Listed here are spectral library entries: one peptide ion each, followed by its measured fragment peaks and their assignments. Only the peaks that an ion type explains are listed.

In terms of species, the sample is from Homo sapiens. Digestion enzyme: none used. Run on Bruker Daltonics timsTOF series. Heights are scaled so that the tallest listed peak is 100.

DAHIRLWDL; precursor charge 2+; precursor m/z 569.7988
247.1260	2	y2
306.1150	2	b3-H2O
324.1230	10	b3
353.7010	3	b6 2+
437.2070	4	b4
456.2620	2	int(RLW)
520.3290	2	int(HIRL)
576.2950	3	b5-NH3
593.3130	12	b5
678.3920	4	a6
684.3790	12	y5-H2O
689.3710	5	b6-NH3
702.3870	38	y5
706.3910	17	b6
815.4710	62	y6
864.4770	8	a7
892.4740	18	b7
952.5300	57	y7
1007.5080	42	b8
1023.5720	17	y8
1138.5890	100	parent
Certainty: 99%

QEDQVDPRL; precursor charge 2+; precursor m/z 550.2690
244.0920	4	int(DQ)
355.1260	4	b3-H2O
373.1370	4	b3
385.2500	100	y3
484.1650	10	b4-NH3
500.2800	8	y4
541.7560	5	parent-NH3 2+
583.2370	7	b5-NH3
599.3440	14	y5
697.2710	59	b6-H2O
710.3800	6	y6-NH3
715.2860	4	b6
727.4100	8	y6
825.4120	5	y7-NH3
842.4250	46	y7
971.4700	4	y8
Certainty: 99%